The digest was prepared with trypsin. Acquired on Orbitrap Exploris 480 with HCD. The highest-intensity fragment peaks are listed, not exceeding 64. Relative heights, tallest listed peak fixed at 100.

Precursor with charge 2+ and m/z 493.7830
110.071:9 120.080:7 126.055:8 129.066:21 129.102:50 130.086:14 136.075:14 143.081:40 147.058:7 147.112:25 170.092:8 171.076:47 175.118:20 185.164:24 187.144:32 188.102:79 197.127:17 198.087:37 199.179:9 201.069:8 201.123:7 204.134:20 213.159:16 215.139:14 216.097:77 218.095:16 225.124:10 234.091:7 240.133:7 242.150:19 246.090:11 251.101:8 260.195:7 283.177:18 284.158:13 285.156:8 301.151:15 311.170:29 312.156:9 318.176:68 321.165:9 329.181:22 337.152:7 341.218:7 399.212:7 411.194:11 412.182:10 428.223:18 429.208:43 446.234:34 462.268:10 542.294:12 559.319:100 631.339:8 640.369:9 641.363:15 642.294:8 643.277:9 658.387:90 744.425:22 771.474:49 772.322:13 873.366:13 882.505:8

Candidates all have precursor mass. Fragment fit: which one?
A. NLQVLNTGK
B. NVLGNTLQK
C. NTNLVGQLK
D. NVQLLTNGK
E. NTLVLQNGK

Choose E, NTLVLQNGK. b and y ions with a match: 2 for A, 1 for B, 5 for C, 3 for D and 9 for E.

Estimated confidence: 0.99
Fragment ions:
- y1-H2O, 129.102
- y1-NH3, 130.086
- y1, 147.112
- internal LV-CO, 185.164
- internal TL-CO, 187.144
- a2, 188.102
- internal TL-H2O, 197.127
- b2-H2O, 198.087
- y2, 204.134
- internal LV, 213.159
- internal TL, 215.139
- b2, 216.097
- internal LQ, 242.150
- y3-NH3, 301.151
- b3-H2O, 311.170
- b3-NH3, 312.156
- y3, 318.176
- b3, 329.181
- internal VLQ, 341.218
- y4-H2O, 428.223
- y4-NH3, 429.208
- y4, 446.234
- y5-NH3, 542.294
- y5, 559.319
- y6-NH3, 641.363
- y6, 658.387
- y7, 771.474